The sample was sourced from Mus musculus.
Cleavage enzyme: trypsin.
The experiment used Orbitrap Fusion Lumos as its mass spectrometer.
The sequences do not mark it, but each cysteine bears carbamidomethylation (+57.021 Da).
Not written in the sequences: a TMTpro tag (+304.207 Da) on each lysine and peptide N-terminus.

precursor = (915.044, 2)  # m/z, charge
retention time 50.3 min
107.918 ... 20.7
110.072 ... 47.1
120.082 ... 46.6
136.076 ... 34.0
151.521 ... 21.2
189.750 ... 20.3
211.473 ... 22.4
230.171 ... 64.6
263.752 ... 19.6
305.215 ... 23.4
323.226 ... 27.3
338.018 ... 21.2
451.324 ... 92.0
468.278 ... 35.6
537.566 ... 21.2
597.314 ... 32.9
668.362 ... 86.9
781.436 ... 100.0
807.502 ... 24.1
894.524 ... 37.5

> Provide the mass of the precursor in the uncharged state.
Taking the proton mass 1.00728 off the m/z and then multiplying by 2 gives 1828.073 Da.

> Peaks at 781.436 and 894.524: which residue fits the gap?
Difference 113.088, in line with leucine or isoleucine (L/I) (residue mass 113.084).

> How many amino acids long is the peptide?
Length: 10 residues.

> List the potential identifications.
  YEALIQNLEK (99%)

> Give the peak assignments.
- 781.436: b4
- 451.324: y1
- 668.362: b3
- 894.524: b5
- 468.278: b1
- 136.076: immonium Y
- 597.314: b2
- 807.502: y4
- 305.215: intact tag

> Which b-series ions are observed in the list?
b1, b2, b3, b4 and b5.

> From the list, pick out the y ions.
y1 and y4.